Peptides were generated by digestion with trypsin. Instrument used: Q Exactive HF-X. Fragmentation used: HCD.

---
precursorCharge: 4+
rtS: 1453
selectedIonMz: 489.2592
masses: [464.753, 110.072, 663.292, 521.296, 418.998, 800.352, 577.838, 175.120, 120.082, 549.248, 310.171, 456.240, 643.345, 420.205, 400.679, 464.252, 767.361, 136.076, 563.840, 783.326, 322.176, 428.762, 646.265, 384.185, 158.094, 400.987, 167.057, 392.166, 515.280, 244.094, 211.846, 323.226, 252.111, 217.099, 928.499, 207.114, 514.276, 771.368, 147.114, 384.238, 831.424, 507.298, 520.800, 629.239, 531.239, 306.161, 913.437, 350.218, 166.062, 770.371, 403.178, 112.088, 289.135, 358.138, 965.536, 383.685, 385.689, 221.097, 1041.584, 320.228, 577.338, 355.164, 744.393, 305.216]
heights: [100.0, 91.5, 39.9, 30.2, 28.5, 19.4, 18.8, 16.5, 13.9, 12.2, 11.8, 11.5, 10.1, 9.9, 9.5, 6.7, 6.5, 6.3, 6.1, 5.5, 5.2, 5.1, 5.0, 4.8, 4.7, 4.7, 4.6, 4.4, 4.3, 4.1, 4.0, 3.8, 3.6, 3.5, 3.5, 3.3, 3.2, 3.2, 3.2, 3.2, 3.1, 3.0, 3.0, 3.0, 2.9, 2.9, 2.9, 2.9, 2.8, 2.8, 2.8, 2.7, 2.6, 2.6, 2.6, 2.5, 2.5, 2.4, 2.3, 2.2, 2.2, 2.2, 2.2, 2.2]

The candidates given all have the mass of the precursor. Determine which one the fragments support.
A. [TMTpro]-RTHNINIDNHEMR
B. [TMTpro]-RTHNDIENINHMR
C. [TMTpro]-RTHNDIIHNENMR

C = [TMTpro]-RTHNDIIHNENMR. b and y ions with a match: 5 for A, 9 for B and 15 for C.

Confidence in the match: almost certain
Identified fragments: immonium H 110.072; immonium R-NH3 112.088; y1-NH3 158.094; y1 175.120; int NE 244.094; int HN 252.111; y2-NH3 289.135; intact tag 305.216; y2 306.161; b5^3 310.171; b3^2 350.218; int NEN 358.138; y6-NH3^2 392.166; y6^2 400.679; y3-NH3 403.178; y3 420.205; b5-NH3^2 456.240; b5^2 464.753; b6^2 521.296; y4-H2O 531.239; y4 549.248; b7^2 577.838; y5-NH3 646.265; y5 663.292; y6-NH3 783.326; y6 800.352; y7 913.437; b5 928.499; b6 1041.584